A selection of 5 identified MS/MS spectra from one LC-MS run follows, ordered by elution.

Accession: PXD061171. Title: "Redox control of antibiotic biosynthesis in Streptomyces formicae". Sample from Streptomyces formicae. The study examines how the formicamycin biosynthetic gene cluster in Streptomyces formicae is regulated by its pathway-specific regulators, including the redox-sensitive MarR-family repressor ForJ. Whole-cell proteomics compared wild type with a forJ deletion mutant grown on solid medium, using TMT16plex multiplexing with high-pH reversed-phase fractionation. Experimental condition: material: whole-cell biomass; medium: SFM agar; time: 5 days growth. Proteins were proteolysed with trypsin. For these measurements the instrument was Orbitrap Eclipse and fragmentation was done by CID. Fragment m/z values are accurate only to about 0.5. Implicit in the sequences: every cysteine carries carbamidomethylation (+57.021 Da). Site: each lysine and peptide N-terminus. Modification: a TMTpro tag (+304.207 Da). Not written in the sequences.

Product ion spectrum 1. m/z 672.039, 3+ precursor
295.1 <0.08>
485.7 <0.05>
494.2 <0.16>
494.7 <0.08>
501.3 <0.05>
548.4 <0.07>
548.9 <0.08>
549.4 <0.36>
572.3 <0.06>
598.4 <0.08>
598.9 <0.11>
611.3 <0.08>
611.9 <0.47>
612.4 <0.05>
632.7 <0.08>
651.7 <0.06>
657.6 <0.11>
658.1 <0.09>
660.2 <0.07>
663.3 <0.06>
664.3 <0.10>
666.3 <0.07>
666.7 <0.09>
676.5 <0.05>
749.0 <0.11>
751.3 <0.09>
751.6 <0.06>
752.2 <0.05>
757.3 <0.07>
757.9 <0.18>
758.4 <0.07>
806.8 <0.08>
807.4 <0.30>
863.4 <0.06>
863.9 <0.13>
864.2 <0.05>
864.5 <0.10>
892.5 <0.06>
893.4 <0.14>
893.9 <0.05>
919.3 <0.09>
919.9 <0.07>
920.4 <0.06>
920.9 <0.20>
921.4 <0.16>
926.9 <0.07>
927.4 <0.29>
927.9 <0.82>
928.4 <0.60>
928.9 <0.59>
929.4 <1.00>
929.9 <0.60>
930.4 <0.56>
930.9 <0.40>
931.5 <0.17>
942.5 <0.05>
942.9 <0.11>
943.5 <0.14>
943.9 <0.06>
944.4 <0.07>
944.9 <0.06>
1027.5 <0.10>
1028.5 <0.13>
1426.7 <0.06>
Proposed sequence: AGRPTAEYLSYVLNR
Chance of being right: 90%
Modifications: only the fixed ones | Share of listed intensity explained: 15% | Cleavages seen: 9 of 14 | Species: Streptomyces formicae
Peak identities:
295.1 <0.08> <b3^2+>
485.7 <0.05> <?>
494.2 <0.16> <b7^2+>
494.7 <0.08> <?>
501.3 <0.05> <y4>
548.4 <0.07> <?>
548.9 <0.08> <?>
549.4 <0.36> <?>
572.3 <0.06> <b3-NH3>
598.4 <0.08> <?>
598.9 <0.11> <?>
611.3 <0.08> <?>
611.9 <0.47> <?>
612.4 <0.05> <?>
632.7 <0.08> <?>
651.7 <0.06> <?>
657.6 <0.11> <?>
658.1 <0.09> <?>
660.2 <0.07> <?>
663.3 <0.06> <?>
664.3 <0.10> <y5>
666.3 <0.07> <prec-H2O^3+>
666.7 <0.09> <?>
676.5 <0.05> <?>
749.0 <0.11> <?>
751.3 <0.09> <y6>
751.6 <0.06> <?>
752.2 <0.05> <?>
757.3 <0.07> <?>
757.9 <0.18> <b11^2+>
758.4 <0.07> <?>
806.8 <0.08> <?>
807.4 <0.30> <b12^2+>
863.4 <0.06> <?>
863.9 <0.13> <b13^2+>
864.2 <0.05> <?>
864.5 <0.10> <y7>
892.5 <0.06> <?>
893.4 <0.14> <?>
893.9 <0.05> <?>
919.3 <0.09> <?>
919.9 <0.07> <?>
920.4 <0.06> <?>
920.9 <0.20> <b14^2+>
921.4 <0.16> <?>
926.9 <0.07> <?>
927.4 <0.29> <?>
927.9 <0.82> <?>
928.4 <0.60> <?>
928.9 <0.59> <?>
929.4 <1.00> <?>
929.9 <0.60> <?>
930.4 <0.56> <?>
930.9 <0.40> <?>
931.5 <0.17> <?>
942.5 <0.05> <?>
942.9 <0.11> <?>
943.5 <0.14> <?>
943.9 <0.06> <?>
944.4 <0.07> <?>
944.9 <0.06> <?>
1027.5 <0.10> <y8>
1028.5 <0.13> <?>
1426.7 <0.06> <?>

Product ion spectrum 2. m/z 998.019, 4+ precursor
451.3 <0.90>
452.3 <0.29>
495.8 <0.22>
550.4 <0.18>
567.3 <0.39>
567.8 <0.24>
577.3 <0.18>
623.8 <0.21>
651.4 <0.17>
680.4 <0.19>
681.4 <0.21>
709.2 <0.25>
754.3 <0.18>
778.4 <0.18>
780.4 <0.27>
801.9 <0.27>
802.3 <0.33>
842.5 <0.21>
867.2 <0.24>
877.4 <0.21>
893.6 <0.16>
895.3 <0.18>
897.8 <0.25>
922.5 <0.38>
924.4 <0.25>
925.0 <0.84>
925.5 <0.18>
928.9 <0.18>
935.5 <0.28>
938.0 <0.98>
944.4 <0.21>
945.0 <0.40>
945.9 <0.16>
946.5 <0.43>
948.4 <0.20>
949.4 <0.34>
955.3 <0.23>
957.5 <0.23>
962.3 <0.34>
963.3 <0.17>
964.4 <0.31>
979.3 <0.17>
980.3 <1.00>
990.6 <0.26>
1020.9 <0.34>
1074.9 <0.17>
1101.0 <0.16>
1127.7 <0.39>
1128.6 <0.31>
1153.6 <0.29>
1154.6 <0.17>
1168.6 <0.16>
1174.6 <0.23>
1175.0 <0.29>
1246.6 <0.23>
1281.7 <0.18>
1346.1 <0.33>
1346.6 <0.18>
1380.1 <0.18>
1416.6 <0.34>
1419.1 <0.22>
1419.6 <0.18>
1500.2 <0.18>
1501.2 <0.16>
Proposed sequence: AEASDVANAILDGADAVM(+15.99)LSAESSVGAYPIETVK
Chance of being right: 90%
Modifications: oxidation on M18 | Share of listed intensity explained: 30% | Cleavages seen: 16 of 33
Peak identities:
451.3 <0.90> <y1>
452.3 <0.29> <y1 isotope>
495.8 <0.22> <y6^2+>
550.4 <0.18> <y2>
567.3 <0.39> <?>
567.8 <0.24> <?>
577.3 <0.18> <y7^2+>
623.8 <0.21> <?>
651.4 <0.17> <y3>
680.4 <0.19> <?>
681.4 <0.21> <?>
709.2 <0.25> <?>
754.3 <0.18> <?>
778.4 <0.18> <b5>
780.4 <0.27> <y4>
801.9 <0.27> <?>
802.3 <0.33> <?>
842.5 <0.21> <y13^2+>
867.2 <0.24> <?>
877.4 <0.21> <b6>
893.6 <0.16> <y5>
895.3 <0.18> <?>
897.8 <0.25> <?>
922.5 <0.38> <?>
924.4 <0.25> <?>
925.0 <0.84> <?>
925.5 <0.18> <?>
928.9 <0.18> <?>
935.5 <0.28> <b17-H2O^2+>
938.0 <0.98> <?>
944.4 <0.21> <b17^2+>
945.0 <0.40> <?>
945.9 <0.16> <?>
946.5 <0.43> <?>
948.4 <0.20> <b7>
949.4 <0.34> <?>
955.3 <0.23> <?>
957.5 <0.23> <?>
962.3 <0.34> <?>
963.3 <0.17> <?>
964.4 <0.31> <?>
979.3 <0.17> <?>
980.3 <1.00> <?>
990.6 <0.26> <y6>
1020.9 <0.34> <?>
1074.9 <0.17> <b19^2+>
1101.0 <0.16> <y18^2+>
1127.7 <0.39> <?>
1128.6 <0.31> <?>
1153.6 <0.29> <y7>
1154.6 <0.17> <y7 isotope>
1168.6 <0.16> <?>
1174.6 <0.23> <?>
1175.0 <0.29> <?>
1246.6 <0.23> <b10>
1281.7 <0.18> <y9>
1346.1 <0.33> <?>
1346.6 <0.18> <?>
1380.1 <0.18> <?>
1416.6 <0.34> <?>
1419.1 <0.22> <b27^2+>
1419.6 <0.18> <?>
1500.2 <0.18> <b28^2+>
1501.2 <0.16> <?>

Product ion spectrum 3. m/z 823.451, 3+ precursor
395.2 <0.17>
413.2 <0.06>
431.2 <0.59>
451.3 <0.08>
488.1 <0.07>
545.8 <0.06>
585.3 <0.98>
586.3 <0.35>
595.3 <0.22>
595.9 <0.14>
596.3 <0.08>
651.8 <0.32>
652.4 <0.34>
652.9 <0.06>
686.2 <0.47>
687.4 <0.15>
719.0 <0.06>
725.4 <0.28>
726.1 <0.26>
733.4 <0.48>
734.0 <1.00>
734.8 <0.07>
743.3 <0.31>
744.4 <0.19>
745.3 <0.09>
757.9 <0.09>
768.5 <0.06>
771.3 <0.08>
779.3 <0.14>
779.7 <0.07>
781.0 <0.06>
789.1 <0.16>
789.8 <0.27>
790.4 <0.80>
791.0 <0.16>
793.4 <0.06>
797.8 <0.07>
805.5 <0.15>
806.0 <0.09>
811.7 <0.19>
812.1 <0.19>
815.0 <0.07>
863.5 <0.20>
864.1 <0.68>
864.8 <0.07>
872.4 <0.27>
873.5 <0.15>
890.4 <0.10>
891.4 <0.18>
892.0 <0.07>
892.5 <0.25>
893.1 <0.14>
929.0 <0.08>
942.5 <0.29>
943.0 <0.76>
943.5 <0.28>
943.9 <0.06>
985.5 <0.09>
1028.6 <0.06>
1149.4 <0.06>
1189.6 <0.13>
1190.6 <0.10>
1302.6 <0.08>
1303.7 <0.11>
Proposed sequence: ITLDDDLVLYLFGTPGQQR
Chance of being right: 90%
Modifications: only the fixed ones | Share of listed intensity explained: 52% | Cleavages seen: 9 of 18 | Species: Streptomyces formicae
Peak identities:
395.2 <0.17> <?>
413.2 <0.06> <y3-H2O>
431.2 <0.59> <y3>
451.3 <0.08> <?>
488.1 <0.07> <y4>
545.8 <0.06> <?>
585.3 <0.98> <y5>
586.3 <0.35> <y5 isotope>
595.3 <0.22> <?>
595.9 <0.14> <?>
596.3 <0.08> <?>
651.8 <0.32> <b9^2+>
652.4 <0.34> <?>
652.9 <0.06> <?>
686.2 <0.47> <y6>
687.4 <0.15> <y6 isotope>
719.0 <0.06> <?>
725.4 <0.28> <y7-H2O>
726.1 <0.26> <?>
733.4 <0.48> <b10^2+>
734.0 <1.00> <?>
734.8 <0.07> <?>
743.3 <0.31> <y7>
744.4 <0.19> <y7 isotope>
745.3 <0.09> <?>
757.9 <0.09> <?>
768.5 <0.06> <?>
771.3 <0.08> <?>
779.3 <0.14> <?>
779.7 <0.07> <?>
781.0 <0.06> <b11-H2O^2+>
789.1 <0.16> <?>
789.8 <0.27> <?>
790.4 <0.80> <b11^2+>
791.0 <0.16> <?>
793.4 <0.06> <?>
797.8 <0.07> <?>
805.5 <0.15> <?>
806.0 <0.09> <?>
811.7 <0.19> <?>
812.1 <0.19> <?>
815.0 <0.07> <?>
863.5 <0.20> <b12^2+>
864.1 <0.68> <?>
864.8 <0.07> <?>
872.4 <0.27> <y8-H2O>
873.5 <0.15> <y8-H2O isotope>
890.4 <0.10> <y8>
891.4 <0.18> <?>
892.0 <0.07> <?>
892.5 <0.25> <b13^2+>
893.1 <0.14> <?>
929.0 <0.08> <?>
942.5 <0.29> <?>
943.0 <0.76> <b14^2+>
943.5 <0.28> <?>
943.9 <0.06> <?>
985.5 <0.09> <?>
1028.6 <0.06> <?>
1149.4 <0.06> <?>
1189.6 <0.13> <b8>
1190.6 <0.10> <b8 isotope>
1302.6 <0.08> <b9>
1303.7 <0.11> <?>

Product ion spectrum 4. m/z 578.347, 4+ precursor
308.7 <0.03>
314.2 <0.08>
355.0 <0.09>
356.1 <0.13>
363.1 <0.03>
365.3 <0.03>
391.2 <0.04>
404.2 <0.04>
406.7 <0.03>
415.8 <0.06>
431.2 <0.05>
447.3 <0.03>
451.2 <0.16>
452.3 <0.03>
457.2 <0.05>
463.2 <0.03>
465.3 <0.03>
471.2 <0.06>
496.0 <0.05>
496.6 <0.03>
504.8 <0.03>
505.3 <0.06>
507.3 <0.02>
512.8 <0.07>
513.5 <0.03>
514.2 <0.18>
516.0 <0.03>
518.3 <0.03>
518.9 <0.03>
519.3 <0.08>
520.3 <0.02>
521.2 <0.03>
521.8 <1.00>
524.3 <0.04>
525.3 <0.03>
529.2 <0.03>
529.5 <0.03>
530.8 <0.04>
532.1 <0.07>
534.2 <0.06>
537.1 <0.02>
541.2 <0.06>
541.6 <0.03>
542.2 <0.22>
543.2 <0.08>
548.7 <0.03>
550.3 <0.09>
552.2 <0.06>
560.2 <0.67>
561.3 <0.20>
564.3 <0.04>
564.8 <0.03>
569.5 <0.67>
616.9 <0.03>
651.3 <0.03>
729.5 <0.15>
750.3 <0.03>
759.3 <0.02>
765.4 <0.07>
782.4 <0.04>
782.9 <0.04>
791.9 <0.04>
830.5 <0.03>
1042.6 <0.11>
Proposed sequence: LTPITETLTELLETK
Chance of being right: 99%
Modifications: only the fixed ones | Share of listed intensity explained: 52% | Cleavages seen: 6 of 14 | Species: Streptomyces formicae
Peak identities:
308.7 <0.03> <?>
314.2 <0.08> <?>
355.0 <0.09> <?>
356.1 <0.13> <?>
363.1 <0.03> <?>
365.3 <0.03> <?>
391.2 <0.04> <?>
404.2 <0.04> <?>
406.7 <0.03> <?>
415.8 <0.06> <?>
431.2 <0.05> <?>
447.3 <0.03> <?>
451.2 <0.16> <y1>
452.3 <0.03> <y1 isotope>
457.2 <0.05> <?>
463.2 <0.03> <?>
465.3 <0.03> <?>
471.2 <0.06> <?>
496.0 <0.05> <?>
496.6 <0.03> <?>
504.8 <0.03> <?>
505.3 <0.06> <?>
507.3 <0.02> <?>
512.8 <0.07> <?>
513.5 <0.03> <?>
514.2 <0.18> <?>
516.0 <0.03> <?>
518.3 <0.03> <?>
518.9 <0.03> <?>
519.3 <0.08> <b2>
520.3 <0.02> <b2 isotope>
521.2 <0.03> <?>
521.8 <1.00> <b7-H2O^2+>
524.3 <0.04> <?>
525.3 <0.03> <?>
529.2 <0.03> <?>
529.5 <0.03> <?>
530.8 <0.04> <?>
532.1 <0.07> <?>
534.2 <0.06> <?>
537.1 <0.02> <?>
541.2 <0.06> <?>
541.6 <0.03> <?>
542.2 <0.22> <?>
543.2 <0.08> <?>
548.7 <0.03> <?>
550.3 <0.09> <?>
552.2 <0.06> <y2>
560.2 <0.67> <y7-H2O^2+>
561.3 <0.20> <?>
564.3 <0.04> <?>
564.8 <0.03> <?>
569.5 <0.67> <y7^2+>
616.9 <0.03> <?>
651.3 <0.03> <?>
729.5 <0.15> <b4>
750.3 <0.03> <?>
759.3 <0.02> <?>
765.4 <0.07> <?>
782.4 <0.04> <?>
782.9 <0.04> <?>
791.9 <0.04> <?>
830.5 <0.03> <b5>
1042.6 <0.11> <b7-H2O>

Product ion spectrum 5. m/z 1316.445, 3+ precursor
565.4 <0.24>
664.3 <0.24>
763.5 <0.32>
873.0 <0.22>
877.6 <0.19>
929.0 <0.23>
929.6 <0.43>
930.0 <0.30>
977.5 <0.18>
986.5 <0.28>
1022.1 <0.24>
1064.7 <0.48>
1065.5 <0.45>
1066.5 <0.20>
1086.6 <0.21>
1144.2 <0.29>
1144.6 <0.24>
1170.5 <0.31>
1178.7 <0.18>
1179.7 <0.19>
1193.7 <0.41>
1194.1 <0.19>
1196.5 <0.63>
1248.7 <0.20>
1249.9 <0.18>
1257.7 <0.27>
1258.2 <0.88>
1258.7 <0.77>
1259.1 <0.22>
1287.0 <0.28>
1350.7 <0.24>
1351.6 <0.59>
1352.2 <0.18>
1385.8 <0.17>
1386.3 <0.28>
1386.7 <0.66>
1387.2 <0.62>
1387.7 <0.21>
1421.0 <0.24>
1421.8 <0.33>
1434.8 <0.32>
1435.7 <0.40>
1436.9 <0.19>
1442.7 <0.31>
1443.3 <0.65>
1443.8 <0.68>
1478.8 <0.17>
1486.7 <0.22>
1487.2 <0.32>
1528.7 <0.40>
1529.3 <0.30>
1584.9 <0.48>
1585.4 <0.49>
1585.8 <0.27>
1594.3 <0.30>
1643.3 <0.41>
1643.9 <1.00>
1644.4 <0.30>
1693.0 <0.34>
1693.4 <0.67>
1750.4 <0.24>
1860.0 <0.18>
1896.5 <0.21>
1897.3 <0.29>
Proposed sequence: VIQANASKPLLIIAEDVEGEALSTLVVNK
Chance of being right: 90%
Modifications: only the fixed ones | Share of listed intensity explained: 19% | Cleavages seen: 12 of 28 | Species: Streptomyces formicae
Peak identities:
565.4 <0.24> <y2>
664.3 <0.24> <y3>
763.5 <0.32> <y4>
873.0 <0.22> <b11^2+>
877.6 <0.19> <?>
929.0 <0.23> <?>
929.6 <0.43> <b12^2+>
930.0 <0.30> <?>
977.5 <0.18> <y6>
986.5 <0.28> <?>
1022.1 <0.24> <?>
1064.7 <0.48> <y7>
1065.5 <0.45> <?>
1066.5 <0.20> <?>
1086.6 <0.21> <?>
1144.2 <0.29> <?>
1144.6 <0.24> <y27^3+>
1170.5 <0.31> <?>
1178.7 <0.18> <?>
1179.7 <0.19> <?>
1193.7 <0.41> <?>
1194.1 <0.19> <?>
1196.5 <0.63> <?>
1248.7 <0.20> <y9>
1249.9 <0.18> <?>
1257.7 <0.27> <b18^2+>
1258.2 <0.88> <?>
1258.7 <0.77> <?>
1259.1 <0.22> <?>
1287.0 <0.28> <?>
1350.7 <0.24> <b20^2+>
1351.6 <0.59> <?>
1352.2 <0.18> <?>
1385.8 <0.17> <?>
1386.3 <0.28> <b21^2+>
1386.7 <0.66> <?>
1387.2 <0.62> <?>
1387.7 <0.21> <?>
1421.0 <0.24> <b8>
1421.8 <0.33> <?>
1434.8 <0.32> <y11>
1435.7 <0.40> <?>
1436.9 <0.19> <?>
1442.7 <0.31> <b22^2+>
1443.3 <0.65> <?>
1443.8 <0.68> <?>
1478.8 <0.17> <?>
1486.7 <0.22> <?>
1487.2 <0.32> <?>
1528.7 <0.40> <?>
1529.3 <0.30> <?>
1584.9 <0.48> <?>
1585.4 <0.49> <?>
1585.8 <0.27> <?>
1594.3 <0.30> <?>
1643.3 <0.41> <?>
1643.9 <1.00> <?>
1644.4 <0.30> <?>
1693.0 <0.34> <?>
1693.4 <0.67> <?>
1750.4 <0.24> <?>
1860.0 <0.18> <?>
1896.5 <0.21> <?>
1897.3 <0.29> <?>